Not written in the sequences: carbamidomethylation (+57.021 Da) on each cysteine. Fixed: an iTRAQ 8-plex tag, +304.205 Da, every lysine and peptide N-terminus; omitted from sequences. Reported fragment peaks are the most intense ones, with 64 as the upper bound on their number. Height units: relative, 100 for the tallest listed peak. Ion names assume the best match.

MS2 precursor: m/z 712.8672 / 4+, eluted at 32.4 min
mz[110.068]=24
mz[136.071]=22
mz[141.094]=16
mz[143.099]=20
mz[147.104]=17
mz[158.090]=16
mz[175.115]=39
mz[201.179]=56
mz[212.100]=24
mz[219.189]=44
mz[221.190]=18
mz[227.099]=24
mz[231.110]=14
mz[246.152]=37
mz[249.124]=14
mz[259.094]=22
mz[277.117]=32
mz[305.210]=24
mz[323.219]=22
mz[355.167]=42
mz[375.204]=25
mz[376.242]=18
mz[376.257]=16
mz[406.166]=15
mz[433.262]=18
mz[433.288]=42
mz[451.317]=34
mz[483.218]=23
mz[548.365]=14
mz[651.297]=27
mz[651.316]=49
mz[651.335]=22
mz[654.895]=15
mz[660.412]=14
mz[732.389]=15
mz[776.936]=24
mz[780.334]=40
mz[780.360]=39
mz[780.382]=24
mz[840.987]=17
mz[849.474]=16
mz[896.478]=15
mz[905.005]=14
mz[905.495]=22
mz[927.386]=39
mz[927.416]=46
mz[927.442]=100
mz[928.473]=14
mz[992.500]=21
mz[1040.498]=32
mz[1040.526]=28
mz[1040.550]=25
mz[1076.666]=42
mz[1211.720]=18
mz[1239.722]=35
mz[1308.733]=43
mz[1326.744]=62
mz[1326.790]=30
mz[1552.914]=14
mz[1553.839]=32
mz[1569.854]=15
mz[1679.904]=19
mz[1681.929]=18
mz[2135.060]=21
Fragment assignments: [(246.152, "y2+ +AR"), (375.204, "y3+ +E"), (651.316, "y5+ +FE"), (780.360, "y6+ +E"), (927.416, "y7+ +F"), (1040.498, "y8+ +L"), (433.288, "b3++ +AGK"), (1076.666, "b5+ +PN"), (1239.722, "b6+ +Y"), (1326.744, "b7+ +S"), (776.936, "b9++ +PE"), (905.005, "b11++ +QQ"), (158.090, "y1-NH3+"), (1308.733, "b7-H2O+"), (896.478, "b11-NH3++"), (483.218, "internal-PEQQ"), (305.210, "whole tag")]
Sequences that fit:
1. AGKPNYSPEQQLFEFEEAR: high, 99%
Modified residues: only the fixed ones | Elemental formula: C114[13C]14H194N32[15N]2O39 | Precursor error: -9.0 ppm | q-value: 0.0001 | Protein: Uncharacterized protein (Ahy_B03g062802, A0A444ZVR5) | Protein's organism: Arachis hypogaea

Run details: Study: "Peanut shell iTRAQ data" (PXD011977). Sample origin: Arachis hypogaea. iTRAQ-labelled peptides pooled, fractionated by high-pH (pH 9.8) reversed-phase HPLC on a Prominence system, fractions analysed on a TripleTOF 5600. Conditions of this sample: run type: fraction series; material: shell; extract: high-pH reversed-phase peptide fraction; itraq channels: mixed treatment conditions. Protein digestion was performed with trypsin. Instrument for these spectra: TripleTOF 5600.